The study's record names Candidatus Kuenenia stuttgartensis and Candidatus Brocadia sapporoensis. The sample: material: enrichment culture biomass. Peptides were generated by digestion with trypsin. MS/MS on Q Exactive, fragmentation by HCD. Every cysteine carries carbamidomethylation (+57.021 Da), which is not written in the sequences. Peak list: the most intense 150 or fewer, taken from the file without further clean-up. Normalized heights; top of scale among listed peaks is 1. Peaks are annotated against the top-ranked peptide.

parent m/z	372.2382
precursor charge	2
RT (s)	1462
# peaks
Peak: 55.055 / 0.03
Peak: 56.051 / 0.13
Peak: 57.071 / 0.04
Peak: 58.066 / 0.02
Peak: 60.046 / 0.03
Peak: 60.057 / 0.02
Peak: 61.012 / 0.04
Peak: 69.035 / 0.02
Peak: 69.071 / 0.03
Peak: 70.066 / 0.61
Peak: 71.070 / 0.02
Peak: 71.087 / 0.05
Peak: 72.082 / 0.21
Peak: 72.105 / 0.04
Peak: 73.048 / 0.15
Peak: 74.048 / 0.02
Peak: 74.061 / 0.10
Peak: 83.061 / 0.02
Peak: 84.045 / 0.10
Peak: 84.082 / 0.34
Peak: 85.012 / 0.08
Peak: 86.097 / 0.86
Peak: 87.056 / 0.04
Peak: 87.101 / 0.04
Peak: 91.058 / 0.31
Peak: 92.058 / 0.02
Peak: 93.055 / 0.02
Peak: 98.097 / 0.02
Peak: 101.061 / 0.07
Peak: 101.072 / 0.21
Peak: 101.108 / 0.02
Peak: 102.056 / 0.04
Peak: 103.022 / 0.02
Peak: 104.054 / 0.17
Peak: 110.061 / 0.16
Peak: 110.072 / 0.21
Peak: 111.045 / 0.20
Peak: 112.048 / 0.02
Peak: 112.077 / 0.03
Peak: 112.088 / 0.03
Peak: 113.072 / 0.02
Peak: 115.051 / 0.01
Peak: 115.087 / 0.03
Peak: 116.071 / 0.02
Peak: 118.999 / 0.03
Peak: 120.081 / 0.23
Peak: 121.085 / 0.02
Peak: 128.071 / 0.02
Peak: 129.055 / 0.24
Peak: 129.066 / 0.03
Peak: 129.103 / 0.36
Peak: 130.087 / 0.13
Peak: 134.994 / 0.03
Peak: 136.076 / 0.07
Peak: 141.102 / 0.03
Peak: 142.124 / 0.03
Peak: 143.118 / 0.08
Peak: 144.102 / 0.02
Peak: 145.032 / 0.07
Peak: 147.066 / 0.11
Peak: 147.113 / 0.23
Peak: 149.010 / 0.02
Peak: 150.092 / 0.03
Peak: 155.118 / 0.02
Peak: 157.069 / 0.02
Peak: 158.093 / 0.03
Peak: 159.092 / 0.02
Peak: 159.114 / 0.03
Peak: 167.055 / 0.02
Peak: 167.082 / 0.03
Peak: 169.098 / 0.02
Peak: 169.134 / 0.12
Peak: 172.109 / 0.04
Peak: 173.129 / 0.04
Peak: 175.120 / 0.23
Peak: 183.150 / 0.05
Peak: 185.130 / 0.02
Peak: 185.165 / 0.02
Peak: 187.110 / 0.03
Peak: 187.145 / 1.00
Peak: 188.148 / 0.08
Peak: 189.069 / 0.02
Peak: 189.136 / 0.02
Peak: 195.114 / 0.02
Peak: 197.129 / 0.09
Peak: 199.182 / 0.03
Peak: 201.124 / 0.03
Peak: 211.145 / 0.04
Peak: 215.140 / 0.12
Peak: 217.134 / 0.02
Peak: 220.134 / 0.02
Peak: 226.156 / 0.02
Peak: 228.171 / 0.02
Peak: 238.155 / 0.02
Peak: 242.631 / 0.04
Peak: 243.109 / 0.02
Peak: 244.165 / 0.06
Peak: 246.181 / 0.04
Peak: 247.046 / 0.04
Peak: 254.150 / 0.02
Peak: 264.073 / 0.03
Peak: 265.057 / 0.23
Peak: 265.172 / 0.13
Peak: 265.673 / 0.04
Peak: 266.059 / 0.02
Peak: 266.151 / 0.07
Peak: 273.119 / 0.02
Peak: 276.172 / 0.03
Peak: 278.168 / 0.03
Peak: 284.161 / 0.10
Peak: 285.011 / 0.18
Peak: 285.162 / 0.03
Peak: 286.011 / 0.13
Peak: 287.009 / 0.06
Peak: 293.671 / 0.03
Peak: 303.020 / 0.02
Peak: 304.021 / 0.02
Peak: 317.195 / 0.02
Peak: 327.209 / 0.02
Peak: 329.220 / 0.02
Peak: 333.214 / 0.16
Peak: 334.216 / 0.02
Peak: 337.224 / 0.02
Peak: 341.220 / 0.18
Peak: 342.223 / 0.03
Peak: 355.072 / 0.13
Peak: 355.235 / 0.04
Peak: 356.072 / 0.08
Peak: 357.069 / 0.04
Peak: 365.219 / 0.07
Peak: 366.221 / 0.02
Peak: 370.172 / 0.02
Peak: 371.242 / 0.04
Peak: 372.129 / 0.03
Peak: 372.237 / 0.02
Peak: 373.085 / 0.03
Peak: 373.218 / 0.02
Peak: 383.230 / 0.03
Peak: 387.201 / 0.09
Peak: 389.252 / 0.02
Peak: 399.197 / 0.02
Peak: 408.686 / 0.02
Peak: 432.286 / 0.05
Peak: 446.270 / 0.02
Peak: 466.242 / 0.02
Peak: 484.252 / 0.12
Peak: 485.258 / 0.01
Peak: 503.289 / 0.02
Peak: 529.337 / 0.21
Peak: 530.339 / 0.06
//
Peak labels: 60.046 [immonium S] | 70.066 [immonium P] | 71.070 [immonium P 13C] | 72.082 [immonium V] | 74.061 [a1] | 84.082 [immonium K-NH3] | 86.097 [immonium L/I] | 87.101 [immonium L/I 13C] | 101.108 [immonium K] | 129.103 [y1-H2O] | 130.087 [y1-NH3] | 147.113 [y1] | 187.145 [a2] | 188.148 [a2 13C] | 197.129 [b2-H2O] | 215.140 [b2] | 228.171 [y2-H2O] | 246.181 [y2] | 265.172 [y5^2] | 265.673 [y5^2 13C] | 266.151 [int PVS-H2O] | 284.161 [int PVS] | 285.162 [int PVS 13C] | 333.214 [y3] | 334.216 [y3 13C] | 372.237 [precursor^2] | 383.230 [int PVSV] | 432.286 [y4] | 529.337 [y5] | 530.339 [y5 13C]
Assignment: TLPVSVK
Probability: 99%
Close rivals: none found
Modified residues: none
Elemental formula: C34H62N8O10
Monoisotopic mass: 742.4589 Da
Mass error: +4.0 ppm
Explained intensity: 45%
Bond coverage: 5 of 6
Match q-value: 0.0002
From protein: Pyruvate:ferredoxin (Flavodoxin) oxidoreductase (nifJ, Q1Q552)
Residues: 316-322
Protein's organism: Kuenenia stuttgartiensis
Observed mass: 742.462 Da